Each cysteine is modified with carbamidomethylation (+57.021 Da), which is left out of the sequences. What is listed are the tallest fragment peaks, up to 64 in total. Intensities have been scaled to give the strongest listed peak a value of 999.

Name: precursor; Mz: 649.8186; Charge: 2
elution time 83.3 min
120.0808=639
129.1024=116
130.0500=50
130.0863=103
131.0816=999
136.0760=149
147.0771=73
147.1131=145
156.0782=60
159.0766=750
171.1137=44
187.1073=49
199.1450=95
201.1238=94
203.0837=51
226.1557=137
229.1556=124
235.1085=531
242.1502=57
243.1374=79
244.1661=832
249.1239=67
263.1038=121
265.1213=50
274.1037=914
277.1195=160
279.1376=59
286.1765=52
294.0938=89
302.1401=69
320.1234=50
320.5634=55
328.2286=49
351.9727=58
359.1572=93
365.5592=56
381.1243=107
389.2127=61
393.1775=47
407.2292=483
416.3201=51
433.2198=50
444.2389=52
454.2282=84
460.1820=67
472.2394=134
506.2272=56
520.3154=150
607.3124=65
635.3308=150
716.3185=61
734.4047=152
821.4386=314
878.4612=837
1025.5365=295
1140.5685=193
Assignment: SADFGSVDIYPK, confident, 99%
Modified residues: none
Calculated mass: 1297.6190 Da
Mass error: +2.8 ppm
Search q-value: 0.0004
Taxon: Danio rerio
Termini: one end was not made by the enzyme
Matched peaks: a2 at 131.0816, b3 at 274.1037, y8 at 878.4612, y2 at 244.1661, b2 at 159.0766, immonium F at 120.0808, internal-DF-28 at 235.1085, y3 at 407.2292, y7 at 821.4386, y9 at 1025.5365, y10 at 1140.5685, y6 at 734.4047, y4 at 520.3154, y5 at 635.3308, immonium Y at 136.0760, y1 at 147.1131, y2-18 at 226.1557, internal-DF at 263.1038, y1-18 at 129.1024, y1-17 at 130.0863, internal-GSVD at 359.1572, b5-18 at 460.1820, internal-DFG at 320.1234, internal-SV at 187.1073

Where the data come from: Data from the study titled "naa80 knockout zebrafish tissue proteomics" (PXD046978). The sample material stems from Danio rerio. Zebrafish carrying CRISPR knockout alleles of naa80, the actin N-terminal acetyltransferase, were used to test whether Naa80 acetylates actins in vivo. Skeletal muscle, heart and gut from wild-type, heterozygous and homozygous (two allele) adult fish were analysed by shotgun proteomics to read actin N-terminal acetylation status. The sample: material: gut; genotype: wild type. Digestion was done with trypsin. Which instrument and fragmentation? Orbitrap Exploris 480 and HCD.